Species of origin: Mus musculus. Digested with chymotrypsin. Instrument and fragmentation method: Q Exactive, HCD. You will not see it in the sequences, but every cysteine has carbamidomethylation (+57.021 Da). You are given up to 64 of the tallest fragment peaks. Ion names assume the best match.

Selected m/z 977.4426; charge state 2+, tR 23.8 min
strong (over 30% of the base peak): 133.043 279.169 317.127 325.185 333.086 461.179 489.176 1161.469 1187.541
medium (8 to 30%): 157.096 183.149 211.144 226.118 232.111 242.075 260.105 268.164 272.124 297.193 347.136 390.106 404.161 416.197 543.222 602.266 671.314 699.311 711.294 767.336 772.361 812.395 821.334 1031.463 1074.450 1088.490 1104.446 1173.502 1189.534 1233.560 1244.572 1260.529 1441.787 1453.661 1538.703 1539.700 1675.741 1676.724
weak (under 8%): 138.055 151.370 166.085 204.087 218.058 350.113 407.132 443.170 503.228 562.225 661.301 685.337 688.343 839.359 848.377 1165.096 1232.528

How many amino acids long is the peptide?
Its length is 18 residues.

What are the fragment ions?
166.085  y1 +F
279.169  y2 +L
767.336  y7
1538.703  y14
157.096  b2 +GV
317.127  b3 +C
416.197  b4 +V
503.228  b5 +S
688.343  b7 +GK
848.377  b8 +C
1074.450  b10 +EP
1187.541  b11 +I
1244.572  b12 +G
1675.741  b16
1088.490  y10-18
671.314  b7-17
268.164  internal PIG
272.124  internal DGV
333.086  internal GCD
347.136  internal CVS
390.106  internal GCDG
404.161  internal CVSG
543.222  internal PIGCD
133.043  imm. C(cam)
1539.700  y14 iso1

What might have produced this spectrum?
1) GVCVSGKCEPIGCDGVLF | 0.99

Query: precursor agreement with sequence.
By calculation the m/z is 977.4470, which means an error of -4.5 ppm.

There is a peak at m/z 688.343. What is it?
The peak at m/z 688.343 is b7: the first 7 residues (GVCVSGK), charge 1+.

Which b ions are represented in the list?
b2, b3, b4, b5, b7, b8, b10, b11, b12 and b16.